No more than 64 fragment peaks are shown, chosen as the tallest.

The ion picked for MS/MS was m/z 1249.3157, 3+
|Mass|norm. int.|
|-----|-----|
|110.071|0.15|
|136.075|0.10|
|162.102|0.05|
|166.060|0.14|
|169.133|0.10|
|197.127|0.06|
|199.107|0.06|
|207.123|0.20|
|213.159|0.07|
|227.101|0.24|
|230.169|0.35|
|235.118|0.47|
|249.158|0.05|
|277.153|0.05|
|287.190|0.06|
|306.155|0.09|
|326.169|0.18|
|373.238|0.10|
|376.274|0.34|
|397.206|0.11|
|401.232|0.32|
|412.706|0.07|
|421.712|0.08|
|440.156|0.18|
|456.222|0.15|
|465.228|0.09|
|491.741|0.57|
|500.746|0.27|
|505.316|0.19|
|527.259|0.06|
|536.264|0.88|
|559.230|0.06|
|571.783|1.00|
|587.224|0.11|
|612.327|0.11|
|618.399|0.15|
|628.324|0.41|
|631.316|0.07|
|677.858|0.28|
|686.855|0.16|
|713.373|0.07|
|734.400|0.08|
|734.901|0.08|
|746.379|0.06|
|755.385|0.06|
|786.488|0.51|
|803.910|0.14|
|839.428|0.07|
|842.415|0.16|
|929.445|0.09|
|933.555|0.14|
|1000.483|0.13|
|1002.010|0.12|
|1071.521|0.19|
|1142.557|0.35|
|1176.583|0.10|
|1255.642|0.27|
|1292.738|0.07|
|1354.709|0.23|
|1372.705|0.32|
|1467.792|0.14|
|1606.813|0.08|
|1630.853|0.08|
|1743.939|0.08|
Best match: [TMT6plex]-GNPNTESAAALVIYLPEVAPHPVY[Phospho]FPALEK[TMT6plex]
Probability correct: 99%
Matched intensity: 63% | Bond coverage: 24 of 29 | Measured neutral mass: 3744.925 Da | Order not fixed by the main ion series: P3-N4, P16-V18, P22-V23, P26-A27
Peak assignments: 376.274: y1, 505.316: y2, 618.399: y3, 786.488: y5, 933.555: y6, 1176.583: y7, 1372.705: y9, 686.855: y9²⁺, 755.385: y10²⁺, 1606.813: y11, 803.910: y11²⁺, 839.428: y12²⁺, 1002.010: y15²⁺, 287.190: b1, 401.232: b2, 612.327: b4, 713.373: b5, 842.415: b6, 929.445: b7, 1000.483: b8, 1071.521: b9, 1142.557: b10, 1255.642: b11, 1354.709: b12, 1467.792: b13, 1630.853: b14, 1743.939: b15, 746.379: y10-H2O²⁺, 373.238: a2, 169.133: internal PV-CO, 197.127: internal PV, 199.107: internal PE-CO, 207.123: internal PH-CO, 213.159: internal LV, 227.101: internal PE, 235.118: internal PH, 249.158: internal IY-CO, 277.153: internal IY, 306.155: internal APH, 326.169: internal PEV, 397.206: internal PEVA, 440.156: internal PVY[Phospho], 587.224: internal PVY[Phospho]F, 631.316: internal PEVAPH, 110.071: imm H, 136.075: imm Y, 230.169: tag ion

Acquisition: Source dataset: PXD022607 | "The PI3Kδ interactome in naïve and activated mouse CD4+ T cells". The sample under study is from Mus musculus. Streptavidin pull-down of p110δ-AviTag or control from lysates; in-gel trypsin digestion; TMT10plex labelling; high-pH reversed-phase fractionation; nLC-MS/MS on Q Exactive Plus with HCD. Recorded for this sample: material: CD4+ T cell blasts; extract: streptavidin affinity purification; mixed: p110δ-AviTag vs control pull-down, unstimulated vs TCR-stimulated. Digestion of the proteins employed trypsin. Fragmentation by HCD; spectra measured on Q Exactive Plus.